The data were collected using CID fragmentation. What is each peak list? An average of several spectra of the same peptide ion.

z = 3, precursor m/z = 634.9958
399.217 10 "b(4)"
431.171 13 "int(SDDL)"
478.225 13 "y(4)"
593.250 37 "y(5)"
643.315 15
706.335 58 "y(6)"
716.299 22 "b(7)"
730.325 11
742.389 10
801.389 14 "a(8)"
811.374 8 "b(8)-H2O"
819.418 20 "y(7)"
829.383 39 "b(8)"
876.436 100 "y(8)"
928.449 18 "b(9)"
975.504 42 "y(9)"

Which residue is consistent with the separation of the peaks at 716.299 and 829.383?
The interval measures 113.084 and matches leucine or isoleucine (L/I), residue mass 113.084.

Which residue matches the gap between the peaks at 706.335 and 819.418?
gap=113.083; residue=leucine or isoleucine (L/I); residue mass=113.084

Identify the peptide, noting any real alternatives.
GELVSDDLVVGIIDEAMK (0.99)

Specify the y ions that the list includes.
y4, y5, y6, y7, y8 and y9.

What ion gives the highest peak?
The ion at m/z 876.436 is y(8), corresponding to the last 8 residues (GIIDEAMK), charge 1+.